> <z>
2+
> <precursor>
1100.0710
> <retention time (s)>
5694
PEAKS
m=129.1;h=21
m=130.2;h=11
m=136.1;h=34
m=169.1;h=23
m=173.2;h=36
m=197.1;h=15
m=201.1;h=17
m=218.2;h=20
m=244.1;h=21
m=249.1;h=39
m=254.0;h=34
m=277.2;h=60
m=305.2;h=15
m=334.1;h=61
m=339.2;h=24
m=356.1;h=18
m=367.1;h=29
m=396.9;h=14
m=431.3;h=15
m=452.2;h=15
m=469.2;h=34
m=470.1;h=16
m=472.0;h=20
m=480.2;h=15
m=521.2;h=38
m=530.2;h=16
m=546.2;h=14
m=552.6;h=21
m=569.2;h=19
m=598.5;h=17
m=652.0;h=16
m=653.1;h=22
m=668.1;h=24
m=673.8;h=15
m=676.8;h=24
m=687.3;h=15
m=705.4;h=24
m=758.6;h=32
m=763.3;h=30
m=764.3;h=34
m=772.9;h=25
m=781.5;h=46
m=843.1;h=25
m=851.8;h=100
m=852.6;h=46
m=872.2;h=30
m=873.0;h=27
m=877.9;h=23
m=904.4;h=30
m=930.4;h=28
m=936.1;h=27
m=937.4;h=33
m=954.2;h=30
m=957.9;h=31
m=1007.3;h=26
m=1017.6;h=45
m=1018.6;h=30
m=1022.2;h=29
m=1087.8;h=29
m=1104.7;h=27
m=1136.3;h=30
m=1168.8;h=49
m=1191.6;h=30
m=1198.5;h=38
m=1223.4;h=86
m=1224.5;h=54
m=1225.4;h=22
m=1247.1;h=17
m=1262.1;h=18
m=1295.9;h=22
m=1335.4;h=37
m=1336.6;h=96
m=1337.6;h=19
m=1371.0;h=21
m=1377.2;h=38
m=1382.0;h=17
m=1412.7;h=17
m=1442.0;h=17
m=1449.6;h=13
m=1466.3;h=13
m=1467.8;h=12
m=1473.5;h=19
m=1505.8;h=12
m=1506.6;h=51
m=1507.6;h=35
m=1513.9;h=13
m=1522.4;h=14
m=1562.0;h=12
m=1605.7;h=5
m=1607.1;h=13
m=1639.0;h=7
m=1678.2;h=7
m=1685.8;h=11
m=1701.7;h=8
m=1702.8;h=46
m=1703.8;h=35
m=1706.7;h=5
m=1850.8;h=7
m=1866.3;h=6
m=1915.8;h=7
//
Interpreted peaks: 218.2 = y2; 305.2 = y3; 521.2 = y5; 668.1 = y6; 781.5 = y7; 937.4 = y9; 1223.4 = y12; 1336.6 = y13; 1449.6 = y14; 1506.6 = y15; 1605.7 = y16; 1702.8 = y17; 851.8 = y17++; 277.2 = b2; 334.1 = b3; 129.1 = y1-H2O; 201.1 = y2-NH3; 763.3 = y7-H2O; 1685.8 = y17-NH3; 249.1 = a2; 469.2 = a4; 136.1 = Imm-Y; 1224.5 = y12 13C; 1337.6 = y13 13C; 1507.6 = y15 13C; 1703.8 = y17 13C
Top hit: IYGYPVGIIGNN[+0.9840]GVLFSESAK
How sure: highly likely, 85%
Next best: IYGYPVGIIGN[+0.9840]NGVLFSESAK (less likely, 10%)
The peaks do not settle the modification site.
Modifications: deamidation on N12; Calculated mass: 2198.1259 Da; Precursor mass error: +0.7 ppm; Explained intensity: 39%; Cleavages seen: 14 of 20; Measured neutral mass: 2198.127 Da; Order not shown by the fragments: I1-Y2, G10-N12, G13-V14, S17-E18, A20-K21

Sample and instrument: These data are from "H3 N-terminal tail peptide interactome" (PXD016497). Origin (species): Xenopus laevis. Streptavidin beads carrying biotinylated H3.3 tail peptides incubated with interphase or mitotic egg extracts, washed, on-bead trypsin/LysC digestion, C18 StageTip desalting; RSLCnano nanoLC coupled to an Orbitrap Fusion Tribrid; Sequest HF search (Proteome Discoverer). Conditions of this sample: material: egg extract; extract: biotinylated H3.3 N-terminal tail peptide pull-down, streptavidin beads. The proteins had been digested by trypsin. Acquired with HCD fragmentation. Fragment m/z values are accurate only to about 0.5.